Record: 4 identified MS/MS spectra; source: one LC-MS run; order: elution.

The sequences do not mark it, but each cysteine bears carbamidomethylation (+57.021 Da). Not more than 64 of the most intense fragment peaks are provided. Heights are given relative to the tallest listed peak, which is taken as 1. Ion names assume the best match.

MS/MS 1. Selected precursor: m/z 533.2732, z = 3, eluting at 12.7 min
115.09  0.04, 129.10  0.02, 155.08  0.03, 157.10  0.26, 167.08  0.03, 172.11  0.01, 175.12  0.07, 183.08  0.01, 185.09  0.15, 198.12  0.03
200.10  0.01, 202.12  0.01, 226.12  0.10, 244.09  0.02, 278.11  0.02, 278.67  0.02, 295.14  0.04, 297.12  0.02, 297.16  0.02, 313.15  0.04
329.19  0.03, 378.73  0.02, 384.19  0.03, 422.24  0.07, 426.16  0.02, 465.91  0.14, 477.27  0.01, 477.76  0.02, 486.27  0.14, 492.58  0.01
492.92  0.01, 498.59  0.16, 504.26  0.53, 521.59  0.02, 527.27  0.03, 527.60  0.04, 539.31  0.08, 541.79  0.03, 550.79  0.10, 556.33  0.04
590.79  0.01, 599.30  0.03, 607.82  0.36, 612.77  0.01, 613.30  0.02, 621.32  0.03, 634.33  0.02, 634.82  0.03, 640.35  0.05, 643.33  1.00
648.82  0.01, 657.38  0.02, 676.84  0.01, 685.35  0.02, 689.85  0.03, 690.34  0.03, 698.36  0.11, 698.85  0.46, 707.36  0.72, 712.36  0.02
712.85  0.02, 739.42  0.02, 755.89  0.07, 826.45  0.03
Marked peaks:
* 175.12 = y1 +R
* 556.33 = y4 +PQR
* 278.67 = y4++
* 657.38 = y5 +T
* 329.19 = y5++
* 378.73 = y6++ +V
* 422.24 = y7++ +S
* 486.27 = y8++ +Q
* 550.79 = y9++ +E
* 607.82 = y10++ +N
* 643.33 = y11++ +A
* 707.36 = y12++ +Q
* 755.89 = y13++ +P
* 504.26 = y13+++
* 185.09 = b2 +SP
* 313.15 = b3 +Q
* 384.19 = b4 +A
* 712.36 = b13++
* 539.31 = y4-NH3
* 640.35 = y5-NH3
* 739.42 = y6-NH3
* 826.45 = y7-NH3
* 477.27 = y8-H2O++
* 477.76 = y8-NH3++
* 541.79 = y9-H2O++
* 599.30 = y10-NH3++
* 634.33 = y11-H2O++
* 634.82 = y11-NH3++
* 698.36 = y12-H2O++
* 698.85 = y12-NH3++
* 167.08 = b2-H2O
* 295.14 = b3-H2O
* 157.10 = a2
* 527.27 = p-H2O+++
* 527.60 = p-NH3+++
* 172.11 = internal QA-CO
* 198.12 = internal PQ-CO
* 200.10 = internal QA
* 226.12 = internal PQ
* 244.09 = internal NE
* 297.16 = internal PQA
* 712.85 = b13++ iso1
Peptide: SPQANEQSVTPQRR 0.99
Measured neutral mass: 1596.798 Da
Order taken from the database: P11-R13

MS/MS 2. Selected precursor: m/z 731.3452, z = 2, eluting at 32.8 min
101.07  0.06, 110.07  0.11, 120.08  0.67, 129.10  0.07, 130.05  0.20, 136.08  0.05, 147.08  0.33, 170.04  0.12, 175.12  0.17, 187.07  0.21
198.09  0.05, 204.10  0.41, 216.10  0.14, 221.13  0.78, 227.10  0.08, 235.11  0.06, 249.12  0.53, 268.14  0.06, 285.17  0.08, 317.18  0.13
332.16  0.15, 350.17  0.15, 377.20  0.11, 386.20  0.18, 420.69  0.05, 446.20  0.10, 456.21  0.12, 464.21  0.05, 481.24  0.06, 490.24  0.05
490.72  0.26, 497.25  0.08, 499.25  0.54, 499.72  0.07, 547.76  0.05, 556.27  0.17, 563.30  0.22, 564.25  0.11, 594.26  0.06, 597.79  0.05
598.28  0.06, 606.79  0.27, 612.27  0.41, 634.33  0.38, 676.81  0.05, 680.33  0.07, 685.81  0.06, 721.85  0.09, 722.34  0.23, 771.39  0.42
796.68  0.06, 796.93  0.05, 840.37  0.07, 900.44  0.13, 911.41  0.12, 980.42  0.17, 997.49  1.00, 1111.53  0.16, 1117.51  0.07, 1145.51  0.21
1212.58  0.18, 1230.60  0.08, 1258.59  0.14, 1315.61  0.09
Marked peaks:
* 175.12 = y1 +R
* 377.20 = y3 +AM
* 563.30 = y5 +SV
* 634.33 = y6 +A
* 771.39 = y7 +H
* 386.20 = y7++
* 900.44 = y8 +E
* 997.49 = y9 +P
* 499.25 = y9++
* 1111.53 = y10 +N
* 556.27 = y10++
* 1212.58 = y11 +T
* 606.79 = y11++
* 680.33 = y12++ +F
* 249.12 = b2 +TF
* 350.17 = b3 +T
* 464.21 = b4 +N
* 490.24 = y9-H2O++
* 547.76 = y10-NH3++
* 597.79 = y11-H2O++
* 598.28 = y11-NH3++
* 332.16 = b3-H2O
* 446.20 = b4-H2O
* 221.13 = a2
* 721.85 = p-H2O++
* 722.34 = p-NH3++
* 198.09 = internal TN-H2O
* 216.10 = internal TN
* 227.10 = internal PE
* 110.07 = imm(H)
* 120.08 = imm(F)
Peptide: TFTNPEHASVAMR as its M+1 isotope 0.90
Measured neutral mass: 1460.676 Da (M+1 peak)
Order taken from the database: S9-V10, A11-M12

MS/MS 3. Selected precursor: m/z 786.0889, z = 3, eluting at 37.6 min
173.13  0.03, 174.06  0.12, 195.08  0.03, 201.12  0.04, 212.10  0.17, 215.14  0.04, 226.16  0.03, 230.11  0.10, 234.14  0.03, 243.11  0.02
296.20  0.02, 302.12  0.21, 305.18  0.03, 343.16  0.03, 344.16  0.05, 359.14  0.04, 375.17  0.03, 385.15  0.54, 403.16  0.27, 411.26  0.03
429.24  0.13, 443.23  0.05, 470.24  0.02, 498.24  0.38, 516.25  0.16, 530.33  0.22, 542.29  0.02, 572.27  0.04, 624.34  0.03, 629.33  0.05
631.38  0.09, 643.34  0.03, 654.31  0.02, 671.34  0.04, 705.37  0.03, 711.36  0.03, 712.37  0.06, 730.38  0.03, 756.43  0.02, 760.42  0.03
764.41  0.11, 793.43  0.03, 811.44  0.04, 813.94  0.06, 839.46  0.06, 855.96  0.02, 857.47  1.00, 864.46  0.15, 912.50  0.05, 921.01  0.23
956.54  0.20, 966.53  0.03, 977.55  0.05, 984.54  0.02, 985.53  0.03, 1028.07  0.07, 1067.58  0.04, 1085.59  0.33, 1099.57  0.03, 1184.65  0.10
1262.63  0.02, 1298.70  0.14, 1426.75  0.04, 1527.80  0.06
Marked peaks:
* 234.14 = y2 +SK
* 305.18 = y3 +A
* 530.33 = y5 +PK
* 631.38 = y6 +T
* 760.42 = y7 +E
* 857.47 = y8 +P
* 429.24 = y8++
* 956.54 = y9 +V
* 1085.59 = y10 +E
* 1184.65 = y11 +V
* 1298.70 = y12 +N
* 1426.75 = y13 +Q
* 1527.80 = y14 +T
* 764.41 = y14++
* 813.94 = y15++ +V
* 864.46 = y16++ +T
* 921.01 = y17++ +L
* 977.55 = y18++ +L
* 1028.07 = y19++ +T
* 174.06 = b1 +(ac)-M
* 302.12 = b2 +Q
* 403.16 = b3 +T
* 516.25 = b4 +L
* 629.33 = b5 +L
* 730.38 = b6 +T
* 839.46 = y8-H2O
* 1067.58 = y10-H2O
* 705.37 = y13-NH3++
* 855.96 = y16-NH3++
* 385.15 = b3-H2O
* 498.24 = b4-H2O
* 712.37 = b6-H2O
* 811.44 = b7-H2O
* 375.17 = a3
* 173.13 = internal TV-CO
* 201.12 = internal TV
* 212.10 = internal QT-H2O
* 215.14 = internal TL
* 226.16 = internal PK
* 230.11 = internal QT
* 243.11 = internal QN
* 343.16 = internal NVE
* 344.16 = internal TQN
* 443.23 = internal VTQN
* 624.34 = internal PETPKA
Peptide: (ac)-MQTLLTVTQNVEVPETPKASK 0.99
Measured neutral mass: 2355.245 Da
Order taken from the database: P17-K18, S20-K21

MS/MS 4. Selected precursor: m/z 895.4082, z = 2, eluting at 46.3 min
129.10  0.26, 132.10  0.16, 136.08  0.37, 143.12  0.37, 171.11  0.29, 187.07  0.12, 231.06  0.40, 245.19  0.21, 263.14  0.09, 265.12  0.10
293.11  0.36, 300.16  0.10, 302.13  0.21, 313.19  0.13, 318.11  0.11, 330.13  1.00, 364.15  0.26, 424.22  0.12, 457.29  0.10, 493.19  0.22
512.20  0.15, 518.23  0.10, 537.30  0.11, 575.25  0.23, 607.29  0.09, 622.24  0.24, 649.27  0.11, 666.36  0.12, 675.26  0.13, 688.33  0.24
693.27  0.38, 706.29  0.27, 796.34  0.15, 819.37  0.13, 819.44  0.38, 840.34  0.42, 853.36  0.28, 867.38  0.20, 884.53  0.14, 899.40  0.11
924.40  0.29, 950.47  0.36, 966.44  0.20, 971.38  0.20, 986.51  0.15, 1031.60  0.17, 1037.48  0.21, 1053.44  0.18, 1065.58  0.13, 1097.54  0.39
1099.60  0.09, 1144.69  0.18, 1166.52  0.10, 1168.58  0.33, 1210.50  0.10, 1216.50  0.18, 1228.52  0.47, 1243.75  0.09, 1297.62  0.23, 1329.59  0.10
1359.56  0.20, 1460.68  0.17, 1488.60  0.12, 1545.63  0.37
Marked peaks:
* 132.10 = y1 +L
* 245.19 = y2 +L
* 950.47 = y8
* 1097.54 = y9 +F
* 1168.58 = y10 +A
* 1297.62 = y11 +E
* 1460.68 = y12 +Y
* 231.06 = b2 +DD
* 330.13 = b3 +V
* 493.19 = b4 +Y
* 622.24 = b5 +E
* 693.27 = b6 +A
* 840.34 = b7 +F
* 971.38 = b8 +M
* 1228.52 = b10 +KE
* 1359.56 = b11 +M
* 1488.60 = b12 +E
* 1545.63 = b13 +G
* 675.26 = b6-H2O
* 1210.50 = b10-H2O
* 302.13 = a3
* 143.12 = internal GL-CO
* 171.11 = internal GL
* 187.07 = internal EG
* 263.14 = internal VY
* 265.12 = internal YE-CO
* 293.11 = internal YE
* 300.16 = internal EGL
* 318.11 = internal MEG
* 364.15 = internal YEA
* 518.23 = internal KEME
* 136.08 = imm(Y)
Peptide: DDVYEAFMKEMEGLL 0.99
Measured neutral mass: 1788.802 Da
Order taken from the database: K9-E10

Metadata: The sample was sourced from Homo sapiens. Experimental condition: strain: HEK293T; material: cells; treatment: MAGED2 R446C bait; genotype: MAGED2 R446C. Fragmentation by HCD.